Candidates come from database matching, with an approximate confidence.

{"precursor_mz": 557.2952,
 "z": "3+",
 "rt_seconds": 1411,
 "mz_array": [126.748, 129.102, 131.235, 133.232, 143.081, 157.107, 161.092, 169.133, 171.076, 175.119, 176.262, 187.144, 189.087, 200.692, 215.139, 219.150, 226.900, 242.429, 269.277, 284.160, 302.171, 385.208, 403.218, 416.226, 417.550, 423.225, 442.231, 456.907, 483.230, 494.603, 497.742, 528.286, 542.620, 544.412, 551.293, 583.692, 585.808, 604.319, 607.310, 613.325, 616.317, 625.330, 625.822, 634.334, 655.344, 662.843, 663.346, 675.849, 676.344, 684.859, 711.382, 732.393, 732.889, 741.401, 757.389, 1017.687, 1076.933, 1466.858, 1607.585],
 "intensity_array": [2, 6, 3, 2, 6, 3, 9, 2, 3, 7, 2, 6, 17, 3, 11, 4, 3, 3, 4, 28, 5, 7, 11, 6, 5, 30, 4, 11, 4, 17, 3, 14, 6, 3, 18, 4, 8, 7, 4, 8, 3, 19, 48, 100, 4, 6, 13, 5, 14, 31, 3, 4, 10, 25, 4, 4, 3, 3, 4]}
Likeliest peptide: STLTPGGSRPGSRPGSR
Estimated confidence: highly likely, 90%
Modifications: none
Elemental formula: C67H116N26O24
Explained intensity: 72%
Backbone bonds with an ion: 7 of 16
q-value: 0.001
Precursor neutral mass: 1668.864 Da
Peak labels:
y1-H2O	157.107
a2	161.092
b2-H2O	171.076
y1	175.119
internal TL-CO	187.144
b2	189.087
internal TL	215.139
b3-H2O	284.160
b3	302.171
b4-H2O	385.208
b4	403.218
y4	416.226
y14^3	456.907
y15^3	494.603
y16^3	528.286
precursor-H2O^3	551.293
y12^2	585.808
y13-H2O^2	625.330
y13-NH3^2	625.822
y13^2	634.334
y14-H2O^2	675.849
y14-NH3^2	676.344
y14^2	684.859
y15-H2O^2	732.393
y15-NH3^2	732.889
y15^2	741.401

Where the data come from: Protein digestion was performed with trypsin. Mass spectrometer used: Orbitrap Fusion.